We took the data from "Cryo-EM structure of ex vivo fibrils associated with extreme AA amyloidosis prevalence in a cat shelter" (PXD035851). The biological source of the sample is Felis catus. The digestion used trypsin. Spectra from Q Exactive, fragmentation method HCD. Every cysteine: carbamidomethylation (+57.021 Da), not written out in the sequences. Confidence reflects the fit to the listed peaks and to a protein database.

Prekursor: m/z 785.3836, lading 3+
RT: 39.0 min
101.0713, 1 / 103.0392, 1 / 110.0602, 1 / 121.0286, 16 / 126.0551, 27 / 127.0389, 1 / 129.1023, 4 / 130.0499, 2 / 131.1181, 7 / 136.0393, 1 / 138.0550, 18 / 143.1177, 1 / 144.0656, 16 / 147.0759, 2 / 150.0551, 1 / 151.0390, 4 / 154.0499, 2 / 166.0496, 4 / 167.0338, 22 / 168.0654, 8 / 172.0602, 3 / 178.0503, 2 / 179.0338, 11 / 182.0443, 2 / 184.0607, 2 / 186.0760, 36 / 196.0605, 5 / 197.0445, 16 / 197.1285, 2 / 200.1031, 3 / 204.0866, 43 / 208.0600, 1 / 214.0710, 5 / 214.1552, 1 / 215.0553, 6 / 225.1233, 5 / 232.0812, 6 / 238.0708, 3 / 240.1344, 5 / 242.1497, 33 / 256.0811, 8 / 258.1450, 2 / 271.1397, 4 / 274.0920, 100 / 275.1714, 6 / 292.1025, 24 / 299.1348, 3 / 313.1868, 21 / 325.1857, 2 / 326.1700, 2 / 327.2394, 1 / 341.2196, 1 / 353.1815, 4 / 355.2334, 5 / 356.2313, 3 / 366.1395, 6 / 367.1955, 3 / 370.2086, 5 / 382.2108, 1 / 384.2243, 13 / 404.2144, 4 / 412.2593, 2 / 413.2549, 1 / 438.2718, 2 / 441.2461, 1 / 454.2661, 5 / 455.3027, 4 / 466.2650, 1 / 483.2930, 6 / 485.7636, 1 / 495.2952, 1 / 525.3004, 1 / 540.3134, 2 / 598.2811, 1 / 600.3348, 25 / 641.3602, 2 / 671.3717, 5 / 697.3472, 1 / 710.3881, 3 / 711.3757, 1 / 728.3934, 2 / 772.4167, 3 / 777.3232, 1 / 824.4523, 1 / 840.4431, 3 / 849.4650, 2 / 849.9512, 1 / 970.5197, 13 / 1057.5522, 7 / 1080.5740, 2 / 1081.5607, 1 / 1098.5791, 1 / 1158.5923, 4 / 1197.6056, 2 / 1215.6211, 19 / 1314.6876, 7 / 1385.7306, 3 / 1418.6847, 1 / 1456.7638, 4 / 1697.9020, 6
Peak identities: 147.0759 y1 +Q, 275.1714 y2 +K, 404.2144 y3 +E, 600.3348 y5 +PV, 671.3717 y6 +A, 772.4167 y7 +T, 970.5197 y9 +PT, 485.7636 y9(2+), 1057.5522 y10 +S, 1158.5923 y11 +T, 1215.6211 y12 +G, 1314.6876 y13 +V, 1385.7306 y14 +A, 1456.7638 y15 +A, 242.1497 b2 +LQ, 313.1868 b3 +A, 384.2243 b4 +A, 483.2930 b5 +V, 540.3134 b6 +G, 641.3602 b7 +T, 728.3934 b8 +S, 1098.5791 b12, 130.0499 y1-NH3, 258.1450 y2-NH3, 1197.6056 y12-H2O, 225.1233 b2-NH3, 367.1955 b4-NH3, 466.2650 b5-NH3, 710.3881 b8-H2O, 1080.5740 b12-H2O, 1081.5607 b12-NH3, 214.1552 a2, 356.2313 a4, 138.0550 oxonium HexNAc fragment, 144.0656 oxonium HexNAc fragment, 168.0654 oxonium HexNAc-2H2O, 186.0760 oxonium HexNAc-H2O, 204.0866 oxonium HexNAc, 274.0920 oxonium NeuAc-H2O, 292.1025 oxonium NeuAc, 366.1395 oxonium HexHexNAc, 1697.9020 Y0, 197.1285 PV internal, 200.1031 QA internal, 271.1397 QAA internal, 326.1700 PVE internal, 370.2086 QAAV internal, 454.2661 PVEK internal, 101.0713 immonium Q
Candidate peptides:
1. LQAAVGTSPTTAPVEKQ with O-linked sugar of composition HexNAc1Hex1NeuAc1 (+656.228 Da) (unlocalised) [0.90]
Precursor neutral mass: 2353.129 Da